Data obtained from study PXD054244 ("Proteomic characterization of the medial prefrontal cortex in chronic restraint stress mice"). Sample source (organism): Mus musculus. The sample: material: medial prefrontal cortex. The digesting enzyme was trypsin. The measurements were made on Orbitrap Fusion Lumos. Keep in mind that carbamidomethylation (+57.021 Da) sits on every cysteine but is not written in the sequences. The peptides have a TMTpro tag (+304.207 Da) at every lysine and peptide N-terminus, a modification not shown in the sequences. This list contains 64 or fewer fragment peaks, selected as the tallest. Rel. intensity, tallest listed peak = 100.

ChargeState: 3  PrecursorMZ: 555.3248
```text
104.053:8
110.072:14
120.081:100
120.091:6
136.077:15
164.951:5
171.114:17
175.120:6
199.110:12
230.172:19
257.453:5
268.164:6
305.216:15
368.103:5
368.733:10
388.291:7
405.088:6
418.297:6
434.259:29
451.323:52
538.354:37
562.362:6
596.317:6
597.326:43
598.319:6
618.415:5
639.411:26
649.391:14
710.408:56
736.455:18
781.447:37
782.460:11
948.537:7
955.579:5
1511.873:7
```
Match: EYLAFPTSK
Conf.: 0.99
Modifications: only the fixed ones; Monoisotopic mass: 1662.9478 Da; Precursor mass error: +2.9 ppm; Share of listed intensity explained: 74%; From protein: Sphingomyelin phosphodiesterase 3 (Smpd3, Q9JJY3); Taxon: Mus musculus; Precursor neutral mass: 1662.953 Da; Residues whose order the peaks leave open: none
Peak assignments: immonium F (120.081); immonium Y (136.077); internal PT-CO (171.114); internal PT (199.110); whole tag (305.216); y4^2 (368.733); b1 (434.259); y1 (451.323); y2 (538.354); b2 (597.326); y3 (639.411); b3 (710.408); y4 (736.455); b4 (781.447)